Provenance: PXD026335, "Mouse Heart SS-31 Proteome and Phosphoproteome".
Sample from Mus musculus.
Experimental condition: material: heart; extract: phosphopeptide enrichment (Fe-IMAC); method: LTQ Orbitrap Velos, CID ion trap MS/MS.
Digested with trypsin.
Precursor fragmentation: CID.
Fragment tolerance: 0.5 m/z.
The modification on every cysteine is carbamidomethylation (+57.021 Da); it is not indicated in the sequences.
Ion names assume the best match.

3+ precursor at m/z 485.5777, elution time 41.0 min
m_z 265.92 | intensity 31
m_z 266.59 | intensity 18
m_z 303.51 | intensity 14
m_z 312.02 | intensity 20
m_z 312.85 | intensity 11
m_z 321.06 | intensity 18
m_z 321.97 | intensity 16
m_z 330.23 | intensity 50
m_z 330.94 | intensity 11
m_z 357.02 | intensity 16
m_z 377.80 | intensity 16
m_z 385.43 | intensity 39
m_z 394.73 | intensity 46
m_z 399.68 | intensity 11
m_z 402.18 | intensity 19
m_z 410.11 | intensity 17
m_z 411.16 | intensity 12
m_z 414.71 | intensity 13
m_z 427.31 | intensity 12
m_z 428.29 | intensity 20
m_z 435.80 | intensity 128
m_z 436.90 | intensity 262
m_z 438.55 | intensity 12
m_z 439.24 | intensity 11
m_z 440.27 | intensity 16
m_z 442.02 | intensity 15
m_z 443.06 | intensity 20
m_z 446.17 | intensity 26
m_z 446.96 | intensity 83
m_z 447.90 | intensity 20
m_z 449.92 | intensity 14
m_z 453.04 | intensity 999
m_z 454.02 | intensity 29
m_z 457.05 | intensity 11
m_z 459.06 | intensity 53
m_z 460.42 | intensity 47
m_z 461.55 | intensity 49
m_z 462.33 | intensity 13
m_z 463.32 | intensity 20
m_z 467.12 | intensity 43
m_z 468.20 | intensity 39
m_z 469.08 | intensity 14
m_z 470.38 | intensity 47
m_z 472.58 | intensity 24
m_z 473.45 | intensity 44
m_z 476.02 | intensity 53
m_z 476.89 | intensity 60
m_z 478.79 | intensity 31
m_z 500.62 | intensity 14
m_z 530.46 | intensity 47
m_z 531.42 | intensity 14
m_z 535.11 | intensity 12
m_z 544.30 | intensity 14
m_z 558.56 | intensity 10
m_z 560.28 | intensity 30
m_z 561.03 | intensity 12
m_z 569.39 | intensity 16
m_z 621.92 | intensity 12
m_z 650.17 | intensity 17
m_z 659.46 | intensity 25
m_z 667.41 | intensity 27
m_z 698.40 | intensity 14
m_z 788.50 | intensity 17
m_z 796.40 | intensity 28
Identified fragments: 473.45 y4, 530.46 y5 +G, 659.46 y6 +E, 330.23 y6^2+, 394.73 y7^2+ +E, 667.41 b5, 796.40 b6 +E, 470.38 b4-H3PO4, 443.06 b8-H3PO4^2+, 453.04 precursor-H3PO4^3+, 531.42 y5 isotope
Leading candidate: RMS(+79.97)LVEEGAVKR
Probability: 99%
Modified residues: phosphorylation on S3
Chemical formula: C57H104N19O21PS
Precursor error: +0.0 ppm
Matched intensity: 46%
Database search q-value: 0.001
Residues the ladder does not order: R1-V5, A9-R12